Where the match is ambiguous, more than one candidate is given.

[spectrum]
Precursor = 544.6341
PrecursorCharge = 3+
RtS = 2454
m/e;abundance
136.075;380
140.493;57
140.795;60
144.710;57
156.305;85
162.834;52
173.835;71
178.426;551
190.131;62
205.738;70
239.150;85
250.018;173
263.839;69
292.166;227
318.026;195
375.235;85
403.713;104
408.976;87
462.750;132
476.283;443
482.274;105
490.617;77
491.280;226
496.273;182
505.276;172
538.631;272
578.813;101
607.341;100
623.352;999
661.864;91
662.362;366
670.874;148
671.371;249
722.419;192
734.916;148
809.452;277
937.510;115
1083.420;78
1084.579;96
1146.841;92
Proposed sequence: YKQKFQSVFTVTR
Match probability: 99%
Elemental formula: C76H118N20O20
Precursor mass error: -1.6 ppm
Cleavages seen: 9 of 12
Species: Homo sapiens
Stretches of unproven order: Q3-K4, V11-R13
Assigned peaks: imm(Y) 136.075, b2 292.166, y3 375.235, b6-17^2 403.713, y4 476.283, b8-18^2 496.273, b8^2 505.276, prec-18^3 538.631, b9^2 578.813, y5 623.352, y11-18^2 661.864, y11-17^2 662.362, y11^2 670.874, y6 722.419, y12^2 734.916, y7 809.452, y8 937.510, y9 1084.579

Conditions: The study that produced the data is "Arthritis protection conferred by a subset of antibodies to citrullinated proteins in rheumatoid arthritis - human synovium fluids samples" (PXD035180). The sample comes from Homo sapiens. Experimental condition: material: synovial fluid, immunoprecipitated; clinical group: rheumatoid arthritis. Cleaved with trypsin. The fragmentation method was HCD, and the measurements were made on Orbitrap Fusion Lumos.